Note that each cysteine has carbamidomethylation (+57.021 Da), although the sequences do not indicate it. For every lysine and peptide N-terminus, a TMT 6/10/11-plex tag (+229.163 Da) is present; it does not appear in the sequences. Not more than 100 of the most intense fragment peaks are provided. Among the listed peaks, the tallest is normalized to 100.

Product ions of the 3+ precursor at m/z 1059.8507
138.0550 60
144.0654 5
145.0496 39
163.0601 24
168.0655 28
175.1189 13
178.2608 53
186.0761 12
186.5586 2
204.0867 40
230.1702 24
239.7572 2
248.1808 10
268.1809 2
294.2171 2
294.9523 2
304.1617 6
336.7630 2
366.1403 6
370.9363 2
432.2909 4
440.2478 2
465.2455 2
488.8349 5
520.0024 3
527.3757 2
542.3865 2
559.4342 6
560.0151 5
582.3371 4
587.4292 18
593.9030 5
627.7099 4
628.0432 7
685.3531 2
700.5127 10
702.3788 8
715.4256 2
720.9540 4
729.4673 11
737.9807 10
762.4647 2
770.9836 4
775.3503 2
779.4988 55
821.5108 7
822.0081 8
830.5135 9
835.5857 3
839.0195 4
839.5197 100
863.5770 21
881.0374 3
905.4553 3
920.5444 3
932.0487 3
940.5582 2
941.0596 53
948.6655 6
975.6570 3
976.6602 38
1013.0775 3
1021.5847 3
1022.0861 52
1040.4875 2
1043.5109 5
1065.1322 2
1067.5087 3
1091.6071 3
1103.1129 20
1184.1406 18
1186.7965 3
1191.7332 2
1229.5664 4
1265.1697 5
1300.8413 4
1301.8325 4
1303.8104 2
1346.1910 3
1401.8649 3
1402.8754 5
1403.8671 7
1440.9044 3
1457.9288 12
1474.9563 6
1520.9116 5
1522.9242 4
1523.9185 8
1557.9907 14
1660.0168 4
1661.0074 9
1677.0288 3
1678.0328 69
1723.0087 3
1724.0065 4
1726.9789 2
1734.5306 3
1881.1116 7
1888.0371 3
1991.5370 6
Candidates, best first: {"KIYIPLN(+1702.58)R": "90%"}
Modified residues: an N-glycan of composition HexNAc2Hex8 on N7
Molecular formula: C128[13C]8H227N17[15N]2O65
Calculated monoisotopic mass: 3176.5251 Da
Error: +1.6 ppm
Bonds covered: 6 of 7
Source protein: Nicastrin (Ncstn, A0A8C2QG42)
Residues: 39-46
Precursor neutral mass: 3176.530 Da
Residues whose order the peaks leave open: P5-L6
Fragment matches: HexNAc fragment oxonium 138.0550 | HexNAc fragment oxonium 144.0654 | HexNAc-2H2O oxonium 168.0655 | y1 175.1189 | HexNAc-H2O oxonium 186.0761 | HexNAc oxonium 204.0867 | cleaved tag 230.1702 | b1^2 294.2171 | HexHexNAc oxonium 366.1403 | b3^2 432.2909 | b4^2 488.8349 | a1 559.4342 | Y1^3 560.0151 | b1 587.4292 | b6^2 593.9030 | Y2^3 627.7099 | Y2^3 M+1 628.0432 | b2 700.5127 | Y0^2 737.9807 | a3 835.5857 | Y1^2 839.5197 | b3 863.5770 | Y2^2 941.0596 | a4 948.6655 | b4 976.6602 | Y3^2 1022.0861 | Y4^2 1103.1129 | Y5^2 1184.1406 | b6 1186.7965 | b7 1300.8413 | Y0 1474.9563 | Y1 1678.0328 | Y2 1881.1116

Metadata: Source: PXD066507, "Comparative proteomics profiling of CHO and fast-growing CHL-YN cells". The sample derives from Cricetulus griseus. Conditions of this sample: tmt channels: CHO-K1-IgG cells, CHL-YN-IgG cells, lung tissue (triplicates); fraction: 24. Cleavage enzyme: trypsin. Instrument: Orbitrap Fusion Lumos, HCD.